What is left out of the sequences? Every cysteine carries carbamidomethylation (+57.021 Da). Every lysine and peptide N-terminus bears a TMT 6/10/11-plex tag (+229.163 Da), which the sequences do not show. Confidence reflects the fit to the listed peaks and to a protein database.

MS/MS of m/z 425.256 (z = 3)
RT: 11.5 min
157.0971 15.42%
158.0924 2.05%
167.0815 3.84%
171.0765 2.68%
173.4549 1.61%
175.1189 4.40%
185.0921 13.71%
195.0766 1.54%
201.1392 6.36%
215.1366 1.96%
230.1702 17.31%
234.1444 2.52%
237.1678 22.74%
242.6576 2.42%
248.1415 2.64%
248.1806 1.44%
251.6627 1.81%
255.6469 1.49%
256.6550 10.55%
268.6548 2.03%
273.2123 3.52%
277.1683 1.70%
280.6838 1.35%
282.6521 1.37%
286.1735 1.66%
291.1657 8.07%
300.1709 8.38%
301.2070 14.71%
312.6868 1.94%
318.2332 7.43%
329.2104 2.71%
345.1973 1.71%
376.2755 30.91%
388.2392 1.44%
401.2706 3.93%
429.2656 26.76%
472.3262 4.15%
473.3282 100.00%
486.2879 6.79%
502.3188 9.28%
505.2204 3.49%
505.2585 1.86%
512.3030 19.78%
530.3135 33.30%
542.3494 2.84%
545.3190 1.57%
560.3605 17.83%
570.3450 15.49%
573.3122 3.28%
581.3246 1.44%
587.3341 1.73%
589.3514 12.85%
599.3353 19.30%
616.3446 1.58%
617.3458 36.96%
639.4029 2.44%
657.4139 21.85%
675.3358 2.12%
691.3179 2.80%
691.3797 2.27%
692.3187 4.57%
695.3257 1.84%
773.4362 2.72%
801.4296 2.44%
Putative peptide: AQTSPSPK - 99%
Calculated mass: 1272.7443 Da
Backbone bonds with an ion: 7 of 7
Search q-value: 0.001
From protein: ATP synthase F(1) complex subunit beta, mitochondrial (ATP5F1B, P06576)
Organism: Homo sapiens
Neutral mass: 1272.746 Da
Cleavage: one end was not made by the enzyme
Order taken from the database: none
Fragment assignments: internal SP-CO = 157.0971, internal SP-H2O = 167.0815, internal SP = 185.0921, whole tag = 230.1702, y2++ = 237.1678, a1 = 273.2123, y3++ = 280.6838, b1 = 301.2070, y4++ = 329.2104, y1 = 376.2755, a2 = 401.2706, b2 = 429.2656, y2 = 473.3282, a3 = 502.3188, b3-H2O = 512.3030, b3 = 530.3135, y3-H2O = 542.3494, y3 = 560.3605, a4 = 589.3514, b4-H2O = 599.3353, b4 = 617.3458, y4-H2O = 639.4029, y4 = 657.4139, a6 = 773.4362, b6 = 801.4296

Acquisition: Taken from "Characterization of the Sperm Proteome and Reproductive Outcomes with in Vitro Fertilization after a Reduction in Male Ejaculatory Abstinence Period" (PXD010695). The biological material was derived from Homo sapiens. Experimental condition: material: sperm from semen; clinical group: normal. Digestion protease: trypsin. Acquisition: HCD on Orbitrap Fusion.